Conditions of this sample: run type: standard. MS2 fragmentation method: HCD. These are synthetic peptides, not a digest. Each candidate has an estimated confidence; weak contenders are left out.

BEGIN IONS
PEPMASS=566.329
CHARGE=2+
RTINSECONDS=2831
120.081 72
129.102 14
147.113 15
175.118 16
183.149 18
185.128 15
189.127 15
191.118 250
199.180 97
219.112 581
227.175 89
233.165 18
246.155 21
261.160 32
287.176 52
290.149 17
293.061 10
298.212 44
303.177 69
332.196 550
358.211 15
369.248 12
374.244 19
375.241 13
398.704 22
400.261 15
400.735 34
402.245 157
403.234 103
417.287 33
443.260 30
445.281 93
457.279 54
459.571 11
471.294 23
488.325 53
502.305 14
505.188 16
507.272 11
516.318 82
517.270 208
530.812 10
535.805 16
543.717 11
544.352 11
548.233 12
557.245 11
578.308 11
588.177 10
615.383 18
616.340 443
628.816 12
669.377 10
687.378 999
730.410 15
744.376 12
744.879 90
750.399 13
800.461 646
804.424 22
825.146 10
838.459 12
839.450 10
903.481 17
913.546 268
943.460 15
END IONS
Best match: AFLLAVDVGAR [very strong, 99%]
Mods: none
Molecular formula: C52H86N14O14
Share of listed intensity explained: 87%
Cleavages seen: 10 of 10
Observed mass: 1130.643 Da
Peak assignments: 120.081 immonium F, 175.118 y1, 185.128 int LA, 191.118 a2, 199.180 int LL-28, 219.112 b2, 227.175 int LL, 233.165 int FL-28, 246.155 y2, 261.160 int FL, 298.212 int LLA, 303.177 y3, 332.196 b3, 374.244 int FLL, 400.735 y8(2+), 402.245 y4, 417.287 a4, 445.281 b4, 457.279 y9(2+), 488.325 a5, 516.318 b5, 517.270 y5, 530.812 y10(2+), 615.383 b6, 616.340 y6, 687.378 y7, 730.410 b7, 800.461 y8, 913.546 y9